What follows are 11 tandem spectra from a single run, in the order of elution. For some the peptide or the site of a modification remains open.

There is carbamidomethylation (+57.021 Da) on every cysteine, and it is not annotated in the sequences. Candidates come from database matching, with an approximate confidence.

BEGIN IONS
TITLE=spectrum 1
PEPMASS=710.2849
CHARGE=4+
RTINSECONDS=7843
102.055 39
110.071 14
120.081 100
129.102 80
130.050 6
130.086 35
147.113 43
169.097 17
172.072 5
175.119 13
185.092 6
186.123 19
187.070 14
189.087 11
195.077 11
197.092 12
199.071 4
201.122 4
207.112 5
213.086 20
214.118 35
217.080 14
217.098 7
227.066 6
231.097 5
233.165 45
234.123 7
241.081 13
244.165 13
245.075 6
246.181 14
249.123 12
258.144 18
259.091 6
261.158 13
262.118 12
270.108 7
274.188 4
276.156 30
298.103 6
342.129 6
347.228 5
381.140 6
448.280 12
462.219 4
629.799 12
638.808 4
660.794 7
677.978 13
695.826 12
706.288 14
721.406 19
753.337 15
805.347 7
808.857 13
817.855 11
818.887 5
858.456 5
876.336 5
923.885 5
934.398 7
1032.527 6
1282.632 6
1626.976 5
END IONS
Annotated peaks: y(1) = 147.113 | y(2) = 246.181 | y(3) = 347.228 | y(4) = 448.280 | y(7) = 721.406 | y(8) = 858.456 | y(10) = 1032.527 | y(13)^2 = 695.826 | y(14)^2 = 753.337 | y(15)^2 = 817.855 | b(2) = 214.118 | y(1)-H2O = 129.102 | y(1)-NH3 = 130.086 | y(12)-NH3^2 = 629.799 | y(15)-H2O^2 = 808.857 | y(17)-H2O^2 = 923.885 | b(2)-NH3 = 197.092 | a(2) = 186.123 | internal EG = 187.070 | internal VT = 201.122 | internal ET-H2O = 213.086 | internal ED-CO = 217.080 | internal ED-H2O = 227.066 | internal ET = 231.097 | internal NF-CO = 234.123 | internal EE-H2O = 241.081 | internal ED = 245.075 | internal EE = 259.091 | internal NF = 262.118 | E immonium = 102.055 | H immonium = 110.071 | F immonium = 120.081
Rank 1: VNFS(ph)EEGETEEDDQDSSHSSVTTVK selected as M+2
Match probability: 0.45
Other possibilities: VNFSEEGET(ph)EEDDQDSSHSSVTTVK selected as M+2 - 0.40
The site of the modification is ambiguous.

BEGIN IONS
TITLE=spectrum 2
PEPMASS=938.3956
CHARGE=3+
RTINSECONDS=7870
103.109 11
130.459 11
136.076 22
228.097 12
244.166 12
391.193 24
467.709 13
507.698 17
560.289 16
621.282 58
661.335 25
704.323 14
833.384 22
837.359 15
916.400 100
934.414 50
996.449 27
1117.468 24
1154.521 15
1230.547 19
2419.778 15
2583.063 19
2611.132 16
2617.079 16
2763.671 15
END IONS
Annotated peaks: y(3) = 391.193 | y(5) = 621.282 | y(7) = 837.359 | y(8) = 934.414 | y(8)^2 = 467.709 | b(8) = 833.384 | b(9) = 996.449 | b(11) = 1154.521 | y(8)-H2O = 916.400 | y(10)-H3PO4 = 1117.468 | y(11)-H3PO4 = 1230.547 | Y immonium = 136.076
Rank 1: RGPNYTSGYGTNSELS(ph)NPSETESER selected as M+1
Match probability: 0.90

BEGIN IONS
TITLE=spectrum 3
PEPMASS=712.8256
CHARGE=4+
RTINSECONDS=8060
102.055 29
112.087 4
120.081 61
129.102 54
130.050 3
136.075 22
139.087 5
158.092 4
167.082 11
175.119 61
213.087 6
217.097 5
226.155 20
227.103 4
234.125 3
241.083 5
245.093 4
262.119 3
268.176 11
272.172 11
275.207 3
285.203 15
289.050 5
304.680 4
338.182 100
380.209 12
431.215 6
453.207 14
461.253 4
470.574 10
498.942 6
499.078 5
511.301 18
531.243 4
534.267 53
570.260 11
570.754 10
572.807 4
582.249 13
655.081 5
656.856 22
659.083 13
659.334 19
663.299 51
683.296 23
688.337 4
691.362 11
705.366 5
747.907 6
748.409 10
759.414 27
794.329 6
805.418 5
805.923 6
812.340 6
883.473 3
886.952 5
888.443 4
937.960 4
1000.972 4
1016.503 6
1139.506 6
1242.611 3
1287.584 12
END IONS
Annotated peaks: y(1) = 175.119 | y(4) = 534.267 | y(6) = 759.414 | y(6)^2 = 380.209 | y(7) = 888.443 | y(8) = 1016.503 | y(9)^2 = 572.807 | y(11)^2 = 656.856 | b(2) = 285.203 | b(4) = 511.301 | b(5)^2 = 304.680 | y(1)-NH3 = 158.092 | y(12)-H3PO4^2 = 691.362 | y(13)-H3PO4^2 = 747.907 | y(14)-H3PO4^2 = 805.418 | y(15)-H3PO4^2 = 886.952 | b(2)-NH3 = 268.176 | E immonium = 102.055 | R-NH3 immonium = 112.087 | F immonium = 120.081 | Y immonium = 136.075 | y(13)-H3PO4^2 M+1 = 748.409 | y(14)-H3PO4^2 M+1 = 805.923
Rank 1: KRPEPSS(ph)DYDLS(ph)PAKQEPKPFDR selected as M+1
Match probability: 0.50
Other possibilities: KRPEPS(ph)SDYDLS(ph)PAKQEPKPFDR selected as M+1 - 0.45
The site of the modification is ambiguous.

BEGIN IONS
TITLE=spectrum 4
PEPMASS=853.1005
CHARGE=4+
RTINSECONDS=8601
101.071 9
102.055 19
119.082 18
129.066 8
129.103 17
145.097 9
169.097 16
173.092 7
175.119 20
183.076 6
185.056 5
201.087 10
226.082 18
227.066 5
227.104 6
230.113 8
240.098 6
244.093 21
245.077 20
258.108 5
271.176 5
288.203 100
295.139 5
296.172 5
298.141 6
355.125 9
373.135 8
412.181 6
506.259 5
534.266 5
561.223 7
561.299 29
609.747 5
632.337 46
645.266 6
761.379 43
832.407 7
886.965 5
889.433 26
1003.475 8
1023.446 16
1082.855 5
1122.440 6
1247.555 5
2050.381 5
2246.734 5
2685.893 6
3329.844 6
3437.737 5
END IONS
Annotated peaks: y(1) = 175.119 | y(2) = 288.203 | y(5) = 561.299 | y(6) = 632.337 | y(7) = 761.379 | y(8) = 832.407 | y(9) = 889.433 | y(10) = 1003.475 | y(12) = 1247.555 | b(2) = 173.092 | b(10)^2 = 561.223 | b(11)^2 = 609.747 | b(12)^2 = 645.266 | y(2)-NH3 = 271.176 | b(10)-H3PO4 = 1023.446 | a(2) = 145.097 | internal GA = 129.066 | internal PA = 169.097 | internal AE-H2O = 183.076 | internal AE = 201.087 | internal EN-H2O = 226.082 | internal DE-H2O = 227.066 | internal EP = 227.104 | internal ASA = 230.113 | internal EQ-H2O = 240.098 | internal EN = 244.093 | internal DE = 245.077 | internal EQ = 258.108 | internal AEP = 298.141 | internal ENE-H2O = 355.125 | internal ENE = 373.135 | internal PAEN = 412.181 | internal PHVAE = 534.266 | Q immonium = 101.071 | E immonium = 102.055
Rank 1: TAM(ox)ST(ph)PHVAEPAENEQDEQDENGAEASADLR selected as M+1
Match probability: 0.55
Other possibilities: TAM(ox)S(ph)TPHVAEPAENEQDEQDENGAEASADLR selected as M+1 - 0.30
The site of the modification is ambiguous.

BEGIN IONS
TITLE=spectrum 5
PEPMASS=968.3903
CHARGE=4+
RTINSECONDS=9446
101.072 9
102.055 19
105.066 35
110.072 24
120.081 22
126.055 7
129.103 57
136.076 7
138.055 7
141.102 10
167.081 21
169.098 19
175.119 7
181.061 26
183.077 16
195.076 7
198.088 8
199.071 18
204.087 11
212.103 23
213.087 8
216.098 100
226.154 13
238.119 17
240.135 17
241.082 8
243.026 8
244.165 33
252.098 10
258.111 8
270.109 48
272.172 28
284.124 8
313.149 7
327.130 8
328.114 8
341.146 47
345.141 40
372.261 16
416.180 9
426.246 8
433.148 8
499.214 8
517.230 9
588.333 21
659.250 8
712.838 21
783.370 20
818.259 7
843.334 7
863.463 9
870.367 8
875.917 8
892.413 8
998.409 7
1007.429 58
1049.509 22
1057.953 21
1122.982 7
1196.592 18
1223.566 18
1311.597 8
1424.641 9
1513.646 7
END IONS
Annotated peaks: y(2) = 244.165 | y(3) = 372.261 | y(5) = 588.333 | y(7) = 863.463 | y(10) = 1196.592 | y(17)^2 = 1007.429 | y(18)^2 = 1057.953 | b(2) = 216.098 | b(3) = 345.141 | b(4) = 416.180 | b(5) = 517.230 | y(1)-H2O = 129.103 | y(2)-H2O = 226.154 | b(2)-H2O = 198.088 | b(2)-NH3 = 199.071 | b(3)-H2O = 327.130 | b(3)-NH3 = 328.114 | b(5)-H2O = 499.214 | b(6)-H2O = 659.250 | b(8)-H3PO4 = 843.334 | internal PA-CO = 141.102 | internal PA = 169.098 | internal PN = 212.103 | internal QE = 258.111 | internal TPN = 313.149 | internal PNE = 341.146 | internal PS(ph)PA = 433.148 | Q immonium = 101.072 | E immonium = 102.055 | F immonium = 120.081
Rank 1: SQEATCPS(ph)PASSGASQETPNECSDDFGEFQSEKPK selected as M+1
Match probability: 0.55
Other possibilities: SQEATCPSPAS(ph)SGASQETPNECSDDFGEFQSEKPK selected as M+1 - 0.10; SQEATCPSPASS(ph)GASQETPNECSDDFGEFQSEKPK selected as M+1 - 0.10; SQEATCPSPASSGAS(ph)QETPNECSDDFGEFQSEKPK selected as M+1 - 0.10
The site of the modification is ambiguous.

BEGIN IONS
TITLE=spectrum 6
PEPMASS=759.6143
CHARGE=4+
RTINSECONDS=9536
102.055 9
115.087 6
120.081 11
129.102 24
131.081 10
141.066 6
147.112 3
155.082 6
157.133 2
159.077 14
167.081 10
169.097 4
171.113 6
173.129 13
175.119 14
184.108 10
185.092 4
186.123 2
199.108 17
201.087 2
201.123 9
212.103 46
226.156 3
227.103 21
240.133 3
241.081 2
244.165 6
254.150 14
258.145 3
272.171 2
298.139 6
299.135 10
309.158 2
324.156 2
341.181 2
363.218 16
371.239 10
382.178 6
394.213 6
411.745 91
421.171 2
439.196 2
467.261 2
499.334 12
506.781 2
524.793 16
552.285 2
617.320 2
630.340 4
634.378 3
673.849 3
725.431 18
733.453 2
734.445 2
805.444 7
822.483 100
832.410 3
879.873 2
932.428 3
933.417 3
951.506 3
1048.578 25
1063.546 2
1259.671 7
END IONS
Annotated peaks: y(1) = 175.119 | y(3) = 371.239 | y(3)^2 = 186.123 | y(4) = 499.334 | y(6) = 725.431 | y(6)^2 = 363.218 | y(7) = 822.483 | y(7)^2 = 411.745 | y(9) = 1048.578 | y(9)^2 = 524.793 | y(11) = 1259.671 | y(11)^2 = 630.340 | b(2) = 159.077 | y(8)-H2O^2 = 467.261 | b(2)-H2O = 141.066 | b(3)-H2O = 254.150 | b(17)-NH3^2 = 879.873 | a(2) = 131.081 | a(3) = 244.165 | internal LG = 171.113 | internal SL-CO = 173.129 | internal PN-CO = 184.108 | internal PE-CO = 199.108 | internal SL = 201.123 | internal PN = 212.103 | internal KP = 226.156 | internal PE = 227.103 | internal EK-H2O = 240.133 | internal EK = 258.145 | internal PNP = 309.158 | internal PEP = 324.156 | E immonium = 102.055
Rank 1: ASLGTGTAS(ph)PRTSLEVS(ph)PNPEPPEKPVR selected as M+1
Match probability: 0.20
Other possibilities: ASLGTGTAS(ph)PRTS(ph)LEVSPNPEPPEKPVR selected as M+1 - 0.10; ASLGT(ph)GTAS(ph)PRTSLEVSPNPEPPEKPVR selected as M+1 - 0.10; ASLGTGT(ph)AS(ph)PRTSLEVSPNPEPPEKPVR selected as M+1 - 0.05
The site of the modification is ambiguous.

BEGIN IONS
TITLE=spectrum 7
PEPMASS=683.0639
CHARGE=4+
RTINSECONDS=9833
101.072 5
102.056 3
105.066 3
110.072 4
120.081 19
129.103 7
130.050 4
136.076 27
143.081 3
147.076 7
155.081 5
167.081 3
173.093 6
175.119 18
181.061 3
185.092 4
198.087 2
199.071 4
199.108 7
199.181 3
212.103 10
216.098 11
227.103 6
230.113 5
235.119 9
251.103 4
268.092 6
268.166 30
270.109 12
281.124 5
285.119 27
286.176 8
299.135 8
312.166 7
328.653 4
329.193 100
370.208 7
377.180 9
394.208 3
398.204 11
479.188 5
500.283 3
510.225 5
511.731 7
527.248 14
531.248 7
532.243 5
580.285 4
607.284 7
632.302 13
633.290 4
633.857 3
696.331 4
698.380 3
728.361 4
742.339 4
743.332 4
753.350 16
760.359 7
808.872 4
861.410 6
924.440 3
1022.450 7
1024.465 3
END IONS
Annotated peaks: y(1) = 147.076 | y(5)^2 = 328.653 | y(6) = 753.350 | y(6)^2 = 377.180 | y(9) = 1022.450 | y(9)^2 = 511.731 | b(2) = 173.093 | b(3) = 286.176 | y(1)-NH3 = 130.050 | b(2)-H2O = 155.081 | b(3)-H2O = 268.166 | b(14)-NH3^2 = 743.332 | internal PGD = 270.109 | internal DPHE = 479.188 | internal PHEDK = 607.284 | Q immonium = 101.072 | E immonium = 102.056 | H immonium = 110.072 | F immonium = 120.081
Rank 1: ATLLPEAGRS(ph)PEEAGFPGDPHEDKQ selected as M+1
Match probability: 0.90

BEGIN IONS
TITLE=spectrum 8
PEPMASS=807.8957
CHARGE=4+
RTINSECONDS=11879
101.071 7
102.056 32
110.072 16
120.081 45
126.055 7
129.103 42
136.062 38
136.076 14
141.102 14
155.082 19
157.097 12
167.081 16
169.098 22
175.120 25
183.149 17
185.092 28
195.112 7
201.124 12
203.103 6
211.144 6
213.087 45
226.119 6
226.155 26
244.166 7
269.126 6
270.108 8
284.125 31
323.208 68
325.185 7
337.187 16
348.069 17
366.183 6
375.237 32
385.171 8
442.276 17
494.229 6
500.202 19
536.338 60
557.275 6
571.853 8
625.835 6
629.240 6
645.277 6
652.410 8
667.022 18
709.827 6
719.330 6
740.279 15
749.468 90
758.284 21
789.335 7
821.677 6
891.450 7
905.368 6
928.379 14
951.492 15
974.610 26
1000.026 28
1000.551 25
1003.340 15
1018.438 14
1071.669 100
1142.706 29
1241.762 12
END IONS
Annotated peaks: y(1) = 175.120 | y(4) = 442.276 | y(6) = 652.410 | y(7) = 749.468 | y(7)^2 = 375.237 | y(9) = 974.610 | y(10) = 1071.669 | y(10)^2 = 536.338 | y(11) = 1142.706 | y(11)^2 = 571.853 | y(12) = 1241.762 | y(18)^2 = 951.492 | y(19)^2 = 1000.026 | y(19)^3 = 667.022 | b(2) = 203.103 | b(9) = 1003.340 | b(2)-H2O = 185.092 | b(9)-H3PO4 = 905.368 | b(10)-H3PO4 = 1018.438 | internal AP-CO = 141.102 | internal PG = 155.082 | internal AP = 169.098 | internal LP-CO = 183.149 | internal PP = 195.112 | internal LP = 211.144 | internal PD = 213.087 | internal PK = 226.155 | internal PDA = 284.125 | internal PPK = 323.208 | internal PDAT = 385.171 | internal PDATDE = 629.240 | Q immonium = 101.071 | E immonium = 102.056
Rank 1: TTGMS(ph)QSTELLPDATDEEVAPPKPPLPGIR selected as M+1
Match probability: 0.50
Other possibilities: TTGMSQS(ph)TELLPDATDEEVAPPKPPLPGIR selected as M+1 - 0.20; TTGMSQST(ph)ELLPDATDEEVAPPKPPLPGIR selected as M+1 - 0.05
The site of the modification is ambiguous.

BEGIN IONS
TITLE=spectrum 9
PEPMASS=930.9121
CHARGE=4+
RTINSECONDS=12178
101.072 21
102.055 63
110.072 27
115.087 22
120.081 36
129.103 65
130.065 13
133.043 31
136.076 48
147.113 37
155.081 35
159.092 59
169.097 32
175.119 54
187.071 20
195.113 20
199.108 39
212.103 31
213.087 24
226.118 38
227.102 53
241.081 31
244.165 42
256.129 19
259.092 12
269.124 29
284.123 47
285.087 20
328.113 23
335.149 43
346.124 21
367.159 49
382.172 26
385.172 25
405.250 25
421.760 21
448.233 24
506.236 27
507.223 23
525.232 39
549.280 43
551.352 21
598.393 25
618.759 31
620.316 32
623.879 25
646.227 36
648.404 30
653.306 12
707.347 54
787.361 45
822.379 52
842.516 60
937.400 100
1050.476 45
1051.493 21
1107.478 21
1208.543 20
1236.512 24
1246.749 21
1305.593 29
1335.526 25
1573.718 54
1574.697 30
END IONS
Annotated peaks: y(1) = 175.119 | y(2) = 335.149 | y(3) = 448.233 | y(4) = 549.280 | y(5) = 620.316 | y(6) = 707.347 | y(7) = 822.379 | y(8) = 937.400 | y(9) = 1050.476 | y(11) = 1208.543 | y(12) = 1305.593 | y(12)^2 = 653.306 | y(16) = 1573.718 | y(16)^2 = 787.361 | b(12)-H3PO4 = 1107.478 | b(13)-H3PO4 = 1236.512 | internal PGG = 212.103 | internal APG = 226.118 | internal SAP = 256.129 | internal PGGG = 269.124 | internal PEG = 284.123 | internal PEGT = 385.172 | E immonium = 102.055 | C(cam) immonium = 133.043
Rank 1: LAS(ph)PS(ph)GSTSSGLEVVAPEGTSAPGGGPGTLDDSATICR selected as M+2
Match probability: 0.15
Other possibilities: LAS(ph)PSGS(ph)TSSGLEVVAPEGTSAPGGGPGTLDDSATICR selected as M+2 - 0.10; LAS(ph)PSGSTS(ph)SGLEVVAPEGTSAPGGGPGTLDDSATICR selected as M+2 - 0.10; LAS(ph)PSGSTSS(ph)GLEVVAPEGTSAPGGGPGTLDDSATICR selected as M+2 - 0.10
The site of the modification is ambiguous.

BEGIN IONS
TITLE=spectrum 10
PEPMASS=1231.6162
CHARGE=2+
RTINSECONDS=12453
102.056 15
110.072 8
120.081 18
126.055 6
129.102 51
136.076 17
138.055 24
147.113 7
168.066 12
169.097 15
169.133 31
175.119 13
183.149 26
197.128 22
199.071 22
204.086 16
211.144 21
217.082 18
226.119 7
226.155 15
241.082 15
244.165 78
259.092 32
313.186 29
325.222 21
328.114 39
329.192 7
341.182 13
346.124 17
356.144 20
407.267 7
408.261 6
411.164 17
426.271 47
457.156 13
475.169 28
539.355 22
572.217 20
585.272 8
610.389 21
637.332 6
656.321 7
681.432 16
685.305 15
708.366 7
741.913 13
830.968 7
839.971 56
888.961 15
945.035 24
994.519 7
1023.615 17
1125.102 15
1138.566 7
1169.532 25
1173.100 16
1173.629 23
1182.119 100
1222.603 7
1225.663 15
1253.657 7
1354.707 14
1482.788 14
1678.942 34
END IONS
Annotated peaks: y(1) = 147.113 | y(2) = 244.165 | y(3) = 411.164 | y(5) = 637.332 | y(6) = 708.366 | y(16)^2 = 888.961 | b(2) = 217.082 | b(3) = 346.124 | b(4) = 475.169 | b(5) = 572.217 | b(6) = 685.305 | b(10) = 1138.566 | y(1)-H2O = 129.102 | y(2)-H2O = 226.155 | y(3)-H3PO4 = 313.186 | y(4)-H3PO4 = 426.271 | y(5)-H3PO4 = 539.355 | y(6)-H3PO4 = 610.389 | y(7)-H3PO4 = 681.432 | y(10)-H3PO4 = 1023.615 | y(14)-H3PO4^2 = 741.913 | y(16)-H3PO4 = 1678.942 | y(16)-H3PO4^2 = 839.971 | y(18)-H3PO4^2 = 945.035 | b(2)-H2O = 199.071 | b(3)-H2O = 328.114 | b(4)-H2O = 457.156 | precursor-H3PO4^2 = 1182.119 | precursor-NH3^2 = 1222.603 | internal PV-CO = 169.133 | internal PL-CO = 183.149 | internal PV = 197.128 | internal PL = 211.144 | internal EE-H2O = 241.082 | internal EE = 259.092 | internal PVK = 325.222 | internal EEP = 356.144 | internal PLPV = 407.267 | internal PVKESD = 656.321 | E immonium = 102.056
Rank 1: DTEEPLPVKESDQTLAALLS(ph)PK selected as M+1
Match probability: 0.99

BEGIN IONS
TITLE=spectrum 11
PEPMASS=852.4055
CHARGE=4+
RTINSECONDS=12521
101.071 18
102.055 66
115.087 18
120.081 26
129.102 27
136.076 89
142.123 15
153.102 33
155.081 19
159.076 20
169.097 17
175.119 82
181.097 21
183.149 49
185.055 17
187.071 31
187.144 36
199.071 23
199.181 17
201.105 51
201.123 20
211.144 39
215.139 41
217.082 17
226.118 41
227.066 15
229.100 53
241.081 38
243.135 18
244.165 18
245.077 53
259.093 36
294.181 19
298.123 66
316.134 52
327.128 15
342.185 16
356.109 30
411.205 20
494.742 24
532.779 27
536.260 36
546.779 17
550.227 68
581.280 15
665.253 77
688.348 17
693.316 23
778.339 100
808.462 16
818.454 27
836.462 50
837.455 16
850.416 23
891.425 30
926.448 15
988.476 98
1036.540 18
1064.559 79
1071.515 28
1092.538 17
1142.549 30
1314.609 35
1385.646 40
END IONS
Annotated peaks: y(1) = 175.119 | y(4) = 550.227 | y(5) = 665.253 | y(6) = 778.339 | y(7) = 891.425 | y(8) = 988.476 | y(8)^2 = 494.742 | b(2) = 215.139 | b(8) = 836.462 | b(10) = 1064.559 | b(10)^2 = 532.779 | y(9)-H3PO4 = 1071.515 | y(9)-H3PO4^2 = 536.260 | y(10)-H3PO4 = 1142.549 | y(13)-H3PO4 = 1385.646 | y(13)-H3PO4^2 = 693.316 | b(3)-H2O = 294.181 | b(8)-H2O = 818.454 | b(13)-H2O^2 = 688.348 | a(2) = 187.144 | a(8) = 808.462 | internal DA-CO = 159.076 | internal PL-CO = 183.149 | internal DA = 187.071 | internal ES-H2O = 199.071 | internal PM-CO = 201.105 | internal SI = 201.123 | internal PL = 211.144 | internal ES = 217.082 | internal DE-H2O = 227.066 | internal PM = 229.100 | internal IE = 243.135 | internal DE = 245.077 | internal SPM-H2O = 298.123 | internal SPM = 316.134 | internal PMI = 342.185 | E immonium = 102.055
Rank 1: LTPRPSPSPMIESTPMSIAGDAT(ph)PLLDEMDR selected as M+1
Match probability: 0.90

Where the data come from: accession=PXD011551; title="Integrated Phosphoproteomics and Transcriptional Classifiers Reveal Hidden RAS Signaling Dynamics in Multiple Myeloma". Source organism: Homo sapiens. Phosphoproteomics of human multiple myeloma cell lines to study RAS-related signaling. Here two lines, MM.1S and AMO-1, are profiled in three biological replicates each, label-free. Sample conditions: health: multiple myeloma; strain: MM.1S; extract: phosphopeptide enrichment (Fe3+-IMAC). The protein sample was treated with trypsin for digestion. How were the spectra acquired? On Q Exactive Plus, using HCD.